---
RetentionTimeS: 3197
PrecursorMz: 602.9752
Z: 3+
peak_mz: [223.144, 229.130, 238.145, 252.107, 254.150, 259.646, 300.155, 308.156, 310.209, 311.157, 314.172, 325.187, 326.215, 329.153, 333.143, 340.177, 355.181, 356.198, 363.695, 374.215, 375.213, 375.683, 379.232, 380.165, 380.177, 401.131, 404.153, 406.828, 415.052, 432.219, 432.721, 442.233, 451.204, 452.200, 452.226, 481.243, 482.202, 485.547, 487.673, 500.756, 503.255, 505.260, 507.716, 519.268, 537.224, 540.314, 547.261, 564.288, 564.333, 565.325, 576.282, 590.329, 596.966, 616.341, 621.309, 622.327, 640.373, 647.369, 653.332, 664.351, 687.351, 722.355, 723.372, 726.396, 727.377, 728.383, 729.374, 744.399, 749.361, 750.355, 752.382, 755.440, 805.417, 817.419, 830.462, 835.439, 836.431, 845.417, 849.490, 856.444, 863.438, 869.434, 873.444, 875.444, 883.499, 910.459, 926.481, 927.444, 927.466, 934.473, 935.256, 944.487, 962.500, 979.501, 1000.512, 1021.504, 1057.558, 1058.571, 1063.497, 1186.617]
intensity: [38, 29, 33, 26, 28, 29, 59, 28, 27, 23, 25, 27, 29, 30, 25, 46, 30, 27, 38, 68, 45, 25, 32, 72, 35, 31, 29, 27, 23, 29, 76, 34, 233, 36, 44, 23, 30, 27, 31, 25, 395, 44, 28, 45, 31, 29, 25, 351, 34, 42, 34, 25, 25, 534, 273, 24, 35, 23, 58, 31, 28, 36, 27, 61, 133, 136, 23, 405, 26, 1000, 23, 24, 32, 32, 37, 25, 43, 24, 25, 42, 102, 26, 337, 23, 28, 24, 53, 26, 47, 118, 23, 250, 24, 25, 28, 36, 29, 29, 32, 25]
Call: (cam)-HGQALGELAEQLEQAR (0.55); else H(cam)GQALGELAEQLEQAR (0.20)
The site of the modification is ambiguous.
Neutral mass: 1805.904 Da
Marked peaks for the first candidate: y3 374.215; y4 503.255; y5 616.341; y6 744.399; y7 873.444; y8 944.487; y9 1057.558; y10 1186.617; y11++ 622.327; b2 252.107; b3 380.165; b4 451.204; b5 564.288; b6 621.309; b6++ 311.157; b7 750.355; b7++ 375.683; b8 863.438; b8++ 432.219; b9 934.473; b10 1063.497; y2-NH3 229.130; y5-NH3++ 300.155; y6-H2O 726.396; y6-NH3 727.377; y6-H2O++ 363.695; y8-H2O 926.481; y8-NH3 927.444; b5-NH3 547.261; b8-H2O 845.417; a7 722.355; a8 835.439; p-H2O+++ 596.966; internal ELA 314.172; internal LAEQ 442.233

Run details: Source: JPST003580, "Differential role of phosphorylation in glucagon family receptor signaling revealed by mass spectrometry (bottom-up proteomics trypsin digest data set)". This sample is of Homo sapiens origin. Sample conditions: strain: FreeStyle 293-F; material: cells; treatment: glucagon (1-29); dose: 1 µM; time: 10 min. The peptides result from digestion with trypsin.